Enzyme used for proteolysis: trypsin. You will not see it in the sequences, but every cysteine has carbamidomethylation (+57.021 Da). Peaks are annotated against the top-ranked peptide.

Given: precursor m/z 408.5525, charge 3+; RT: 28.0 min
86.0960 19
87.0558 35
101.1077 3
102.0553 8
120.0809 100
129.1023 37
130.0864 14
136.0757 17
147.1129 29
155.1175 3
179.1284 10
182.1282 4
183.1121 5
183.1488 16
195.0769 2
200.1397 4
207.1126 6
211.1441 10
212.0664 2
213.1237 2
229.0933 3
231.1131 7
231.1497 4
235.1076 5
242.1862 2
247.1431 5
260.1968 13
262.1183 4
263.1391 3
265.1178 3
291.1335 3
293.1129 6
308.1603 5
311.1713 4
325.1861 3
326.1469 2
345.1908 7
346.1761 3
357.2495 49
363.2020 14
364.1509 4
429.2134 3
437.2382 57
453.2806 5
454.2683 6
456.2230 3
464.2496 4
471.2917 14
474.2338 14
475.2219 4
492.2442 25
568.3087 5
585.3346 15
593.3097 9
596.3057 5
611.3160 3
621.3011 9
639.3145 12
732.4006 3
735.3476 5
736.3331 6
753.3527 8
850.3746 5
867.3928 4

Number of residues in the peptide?
10 residues long.

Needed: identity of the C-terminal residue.
The residue is lysine (K).

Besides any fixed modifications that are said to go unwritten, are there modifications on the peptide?
Negative.

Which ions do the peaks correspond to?
y1 +K = 147.1129, y2 +L = 260.1968, y3 +P = 357.2495, y3^2 = 179.1284, y4 +N = 471.2917, y5 +N = 585.3346, y6 +F = 732.4006, b2 +KA = 200.1397, b3 +Y = 363.2020, b4 +E = 492.2442, b5 +F = 639.3145, b6 +N = 753.3527, b7 +N = 867.3928, y1-H2O = 129.1023, y1-NH3 = 130.0864, y2-H2O = 242.1862, y4-H2O = 453.2806, y4-NH3 = 454.2683, y5-NH3 = 568.3087, b2-H2O = 182.1282, b2-NH3 = 183.1121, b3-H2O = 345.1908, b3-NH3 = 346.1761, b4-H2O = 474.2338, b4-NH3 = 475.2219, b5-H2O = 621.3011, b6-H2O = 735.3476, b6-NH3 = 736.3331, b7-NH3 = 850.3746, a1 = 101.1077, a4 = 464.2496, a5 = 611.3160, PL-CO internal = 183.1488, AY-CO internal = 207.1126, PL internal = 211.1441, NN internal = 229.0933, AY internal = 235.1076, FN internal = 262.1183, YE-CO internal = 265.1178, YE internal = 293.1129, NPL internal = 325.1861, NNP internal = 326.1469, AYE internal = 364.1509, L/I immonium = 86.0960, N immonium = 87.0558, E immonium = 102.0553, F immonium = 120.0809, Y immonium = 136.0757

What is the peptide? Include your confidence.
KAYEFNNPLK
Match probability: 0.99

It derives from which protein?
Alpha-mannosidase (SMACR_00353, A0A8S8ZHH8), residues 956 to 965.

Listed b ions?
b2, b3, b4, b5, b6 and b7.